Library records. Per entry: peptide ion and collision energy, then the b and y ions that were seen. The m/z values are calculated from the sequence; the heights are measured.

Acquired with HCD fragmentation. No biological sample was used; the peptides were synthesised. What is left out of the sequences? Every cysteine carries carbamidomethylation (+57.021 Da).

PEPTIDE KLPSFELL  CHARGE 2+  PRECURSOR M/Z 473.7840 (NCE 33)
132.102   1000 "y(1)" | 242.186   120 "b(2)" | 245.186   440 "y(2)" | 426.271   100 "b(4)" | 573.340   230 "b(5)" | 702.382   720 "b(6)" | 705.382   80 "y(6)" | 815.466   270 "b(7)"

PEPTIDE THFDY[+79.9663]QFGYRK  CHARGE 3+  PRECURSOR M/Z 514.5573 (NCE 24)
147.113   10 "y(1)" | 239.114   310 "b(2)" | 262.153   40 "y(4) 2+" | 335.687   50 "y(5) 2+" | 372.623   10 "b(5) 2+" | 386.182   30 "b(3)" | 436.652   20 "b(6) 2+" | 466.277   40 "y(3)" | 501.209   60 "b(4)" | 521.231   100 "y(7) 2+" |
523.299   230 "y(4)" | 578.745   90 "y(8) 2+" | 652.279   1000 "y(9) 2+" | 670.367   130 "y(5)" | 698.280   30 "b(10) 2+" | 720.808   20 "y(10) 2+" | 744.239   80 "b(5)" | 872.297   120 "b(6)"

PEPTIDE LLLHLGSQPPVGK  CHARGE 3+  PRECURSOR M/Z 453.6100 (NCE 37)
147.113   110 "y(1)" | 200.631   10 "y(4) 2+" | 204.134   450 "y(2)" | 227.175   120 "b(2)" | 249.158   150 "y(5) 2+" | 303.203   120 "y(3)" | 313.187   40 "y(6) 2+" | 400.255   530 "y(4)" | 477.318   200 "b(4)" | 480.287   10 "b(9) 2+" |
497.308   1000 "y(5)" | 510.285   110 "y(10) 2+" | 590.402   70 "b(5)" | 647.424   30 "b(6)" | 734.456   50 "b(7)" | 769.420   140 "y(8)" | 862.515   10 "b(8)" | 882.504   110 "y(9)"

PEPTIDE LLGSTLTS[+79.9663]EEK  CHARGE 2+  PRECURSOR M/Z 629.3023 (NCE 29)
147.113   180 "y(1)" | 227.175   630 "b(2)" | 276.155   60 "y(2)" | 284.197   100 "b(3)" | 371.229   40 "b(4)" | 472.277   50 "b(5)" | 572.196   70 "y(4)" | 572.760   70 "y(10) 2+" | 673.244   80 "y(5)" | 786.328   120 "y(6)" |
887.376   140 "y(7)" | 974.408   90 "y(8)" | 1031.429   1000 "y(9)" | 1144.513   120 "y(10)"

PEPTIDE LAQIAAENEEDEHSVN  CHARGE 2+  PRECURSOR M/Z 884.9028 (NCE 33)
133.061   10 "y(1)" | 185.128   270 "b(2)" | 313.187   1000 "b(3)" | 426.271   110 "b(4)" | 456.220   200 "y(4)" | 497.308   70 "b(5)" | 568.345   30 "b(6)" | 585.263   60 "y(5)" | 700.290   60 "y(6)" | 829.332   50 "y(7)" |
958.375   30 "y(8)" | 1072.418   90 "y(9)" | 1201.460   80 "y(10)" | 1272.497   180 "y(11)" | 1343.535   230 "y(12)" | 1456.619   60 "y(13)"

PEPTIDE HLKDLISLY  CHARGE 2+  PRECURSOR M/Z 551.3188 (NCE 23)
182.081   210 "y(1)" | 251.150   130 "b(2)" | 295.165   240 "y(2)" | 360.724   40 "b(6) 2+" | 382.197   130 "y(3)" | 404.240   220 "b(7) 2+" | 460.782   1000 "b(8) 2+" | 494.272   40 "b(4)" | 495.281   20 "y(4)" | 607.356   60 "b(5)" |
608.365   20 "y(5)" | 720.440   420 "b(6)" | 807.472   390 "b(7)" | 851.487   140 "y(7)" | 920.556   160 "b(8)" | 964.571   80 "y(8)"

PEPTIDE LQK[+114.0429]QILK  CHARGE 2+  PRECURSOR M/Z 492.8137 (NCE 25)
147.113   330 "y(1)" | 242.150   420 "b(2)" | 260.197   140 "y(2)" | 373.281   50 "y(3)" | 436.272   210 "y(6) 2+" | 484.288   370 "b(3)" | 501.340   130 "y(4)" | 612.346   60 "b(4)" | 725.430   130 "b(5)" | 743.477   1000 "y(5)" |
838.515   240 "b(6)" | 871.536   170 "y(6)"

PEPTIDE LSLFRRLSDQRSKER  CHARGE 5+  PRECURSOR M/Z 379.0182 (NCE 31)
175.119   90 "y(1)" | 201.123   20 "b(2)" | 304.162   20 "y(2)" | 402.228   1000 "y(6) 2+" | 432.257   20 "y(3)" | 503.257   20 "y(8) 2+" | 519.289   40 "y(4)" | 544.814   10 "b(9) 2+" | 559.799   20 "y(9) 2+"

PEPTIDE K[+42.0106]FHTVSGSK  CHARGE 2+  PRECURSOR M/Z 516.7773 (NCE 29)
147.113   520 "y(1)" | 234.145   140 "y(2)" | 291.166   110 "y(3)" | 318.181   270 "b(2)" | 378.198   260 "y(4)" | 431.725   120 "y(8) 2+" | 455.240   290 "b(3)" | 477.267   190 "y(5)" | 556.288   120 "b(4)" | 578.314   520 "y(6)" |
655.356   100 "b(5)" | 715.373   1000 "y(7)" | 742.388   40 "b(6)" | 799.410   120 "b(7)" | 862.442   270 "y(8)" | 886.442   150 "b(8)"

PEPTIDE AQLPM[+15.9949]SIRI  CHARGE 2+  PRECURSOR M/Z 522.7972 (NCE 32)
132.102   20 "y(1)" | 200.103   1000 "b(2)" | 288.203   20 "y(2)" | 313.187   90 "b(3)" | 366.707   460 "y(6) 2+" | 423.249   100 "y(7) 2+" | 488.319   60 "y(4)" | 635.354   80 "y(5)" | 732.407   990 "y(6)" | 845.491   300 "y(7)"

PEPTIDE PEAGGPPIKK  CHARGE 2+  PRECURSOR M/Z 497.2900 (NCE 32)
147.113   350 "y(1)" | 227.103   670 "b(2)" | 275.208   240 "y(2)" | 298.140   170 "b(3)" | 348.724   30 "y(7) 2+" | 384.242   20 "y(8) 2+" | 388.292   10 "y(3)" | 412.183   160 "b(5)" | 448.764   20 "y(9) 2+" | 485.345   100 "y(4)" |
509.235   160 "b(6)" | 582.397   320 "y(5)" | 606.288   50 "b(7)" | 639.419   140 "y(6)" | 696.440   350 "y(7)" | 719.372   100 "b(8)" | 767.477   1000 "y(8)" | 847.467   30 "b(9)" | 896.520   530 "y(9)"

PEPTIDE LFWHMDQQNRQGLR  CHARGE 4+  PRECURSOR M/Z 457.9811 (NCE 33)
175.119   230 "y(1)" | 261.160   20 "b(2)" | 288.203   20 "y(2)" | 345.224   40 "y(3)" | 372.217   40 "y(6) 2+" | 436.246   50 "y(7) 2+" | 461.562   780 "y(11) 3+" | 473.283   50 "y(4)" | 500.276   440 "y(8) 2+" | 523.588   130 "y(12) 3+" |
557.789   340 "y(9) 2+" | 572.611   90 "y(13) 3+" | 623.309   1000 "y(10) 2+" | 629.384   80 "y(5)" | 691.839   940 "y(11) 2+" | 784.879   70 "y(12) 2+"

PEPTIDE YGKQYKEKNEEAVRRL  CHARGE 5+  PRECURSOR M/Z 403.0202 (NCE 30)
132.102   118 "y(1)" | 221.092   147 "b(2)" | 272.190   88 "y(4) 2+" | 288.203   59 "y(2)" | 307.708   676 "y(5) 2+" | 349.187   147 "b(3)" | 372.230   853 "y(6) 2+" | 415.230   59 "y(10) 3+" | 436.751   1000 "y(7) 2+" | 449.227   88 "b(7) 2+" |
457.928   265 "y(11) 3+" | 477.246   88 "b(4)" | 493.773   735 "y(8) 2+" | 512.283   471 "y(12) 3+" | 513.274   88 "b(8) 2+" | 554.969   59 "y(13) 3+" | 557.820   529 "y(9) 2+" | 622.341   765 "y(10) 2+" | 686.389   294 "y(11) 2+" | 767.920   412 "y(12) 2+" |
897.446   59 "b(7)"